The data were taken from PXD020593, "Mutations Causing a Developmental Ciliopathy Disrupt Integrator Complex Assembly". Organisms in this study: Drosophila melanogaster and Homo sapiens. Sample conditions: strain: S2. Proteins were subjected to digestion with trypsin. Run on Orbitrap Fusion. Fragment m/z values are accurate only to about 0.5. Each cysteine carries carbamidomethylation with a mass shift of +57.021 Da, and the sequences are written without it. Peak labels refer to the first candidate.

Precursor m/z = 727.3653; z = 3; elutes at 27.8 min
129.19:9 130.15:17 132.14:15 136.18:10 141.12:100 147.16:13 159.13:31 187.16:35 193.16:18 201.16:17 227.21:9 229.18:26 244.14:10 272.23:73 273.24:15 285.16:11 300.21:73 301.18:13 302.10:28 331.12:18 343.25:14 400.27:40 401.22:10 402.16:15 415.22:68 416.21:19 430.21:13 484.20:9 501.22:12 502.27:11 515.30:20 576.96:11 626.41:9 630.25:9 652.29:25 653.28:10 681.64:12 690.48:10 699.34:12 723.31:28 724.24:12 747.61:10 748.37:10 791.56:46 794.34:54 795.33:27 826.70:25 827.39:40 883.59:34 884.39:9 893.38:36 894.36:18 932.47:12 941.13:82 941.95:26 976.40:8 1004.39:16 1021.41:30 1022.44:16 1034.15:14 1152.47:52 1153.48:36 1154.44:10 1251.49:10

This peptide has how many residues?
Peptide length = 20 residues.

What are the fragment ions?
y1 = 147.16, immonium W = 159.13, y2-17 = 229.18, a2 = 272.23, b2 = 300.21, y3 = 343.25, y4 = 400.27, y4 iso1 = 401.22, b3 = 415.22, b3 iso1 = 416.21, y5 = 515.30, y11(2+) = 576.96, y12(2+) = 626.41, y6 = 652.29, y6 iso1 = 653.28, y13(2+) = 690.48, y7 = 723.31, y7 iso1 = 724.24, y15(2+) = 791.56, y8 = 794.34, y8 iso1 = 795.33, y16(2+) = 827.39, y17(2+) = 883.59, y9 = 893.38, y9 iso1 = 894.36, y18(2+) = 941.13, y10 = 1021.41, y10 iso1 = 1022.44, y19(2+) = 1034.15, y11 = 1152.47, y11 iso1 = 1153.48, y12 = 1251.49

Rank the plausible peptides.
LWDLASDQVMQVAAHDGPVK
Estimated probability: 99%

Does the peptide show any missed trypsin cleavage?
None present.

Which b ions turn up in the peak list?
b2 and b3.